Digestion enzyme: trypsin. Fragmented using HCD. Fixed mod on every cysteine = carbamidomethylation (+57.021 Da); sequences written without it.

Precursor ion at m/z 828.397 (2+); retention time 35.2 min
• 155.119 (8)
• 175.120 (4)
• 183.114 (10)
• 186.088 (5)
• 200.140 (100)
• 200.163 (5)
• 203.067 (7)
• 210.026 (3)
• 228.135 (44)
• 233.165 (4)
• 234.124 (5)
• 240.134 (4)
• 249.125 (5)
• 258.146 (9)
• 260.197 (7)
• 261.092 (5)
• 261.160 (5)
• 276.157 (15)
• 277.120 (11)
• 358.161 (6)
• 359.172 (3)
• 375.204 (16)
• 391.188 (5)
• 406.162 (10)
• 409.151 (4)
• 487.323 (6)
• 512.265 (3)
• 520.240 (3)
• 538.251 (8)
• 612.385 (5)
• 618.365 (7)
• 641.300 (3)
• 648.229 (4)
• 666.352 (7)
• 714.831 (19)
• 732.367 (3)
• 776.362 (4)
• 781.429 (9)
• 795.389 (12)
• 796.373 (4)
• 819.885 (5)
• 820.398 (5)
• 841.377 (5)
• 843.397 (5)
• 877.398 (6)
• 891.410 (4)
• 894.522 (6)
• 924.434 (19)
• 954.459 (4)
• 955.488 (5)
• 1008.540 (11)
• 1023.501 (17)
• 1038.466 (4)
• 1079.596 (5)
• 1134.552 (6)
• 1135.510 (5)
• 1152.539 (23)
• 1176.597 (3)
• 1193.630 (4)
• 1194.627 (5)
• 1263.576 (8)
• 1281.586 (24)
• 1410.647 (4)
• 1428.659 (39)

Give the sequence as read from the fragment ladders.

The precursor ion at m/z 828.397 carries charge 2+, so its neutral mass is 1654.779 Da.

y series | from C-terminus | start H2O + H+ (19.018):
y2 276.157: +257.139 = a mass that would fit E + K, or R + T
y3 391.188: +115.031 = D
y4 538.251: +147.063 = F
y5 666.352: +128.101 = K
y6 795.389: +129.037 = E
y7 924.434: +129.045 = E
y8 1023.501: +99.067 = V
y9 1152.539: +129.038 = E
y10 1281.586: +129.047 = E
y11 1428.659: +147.073 = F
Mass difference, last y ion to MH+: 227.13 = a mass that would fit A + R, or L/I + N, or Q + V

b series, N-terminal end first, starting from the mass of a proton (1.007):
b2 228.135: +227.128 = a mass that would fit A + R, or L/I + N, or Q + V
b3 375.204: +147.069 = F
b ion 732.367: +357.163 = a gap, not read here

These steps get as far as [227.128 Da]FEEVEEKFD[257.139 Da], leaving the gaps open.

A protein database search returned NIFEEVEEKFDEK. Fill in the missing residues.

- NI: calculated 227.127, observed 227.128
- EK: calculated 257.138, observed 257.139
The peptide's calculated mass is 1654.773 Da.

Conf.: confident
Ions assigned: a2+ = 200.14; b2+ = 228.14; y11+ = 1428.66; y10+ = 1281.59; y9+ = 1152.54; y7+ = 924.43; y11++ = 714.83; y8+ = 1023.50; b3+ = 375.20; y2+ = 276.16; y6+ = 795.39; int. FE = 277.12; int. FEE = 406.16; y2-H2O+ = 258.15; y4+ = 538.25; y10-H2O+ = 1263.58; y5+ = 666.35; int. EEV = 358.16; y3+ = 391.19; y9-NH3+ = 1135.51; int. FE-CO = 249.13; precursor-NH3++ = 819.89; int. IF = 261.16; b7-H2O+ = 843.40; y11-H2O+ = 1410.65; int. IF-CO = 233.17; b6+ = 732.37; y10++ = 641.30; y4-H2O+ = 520.24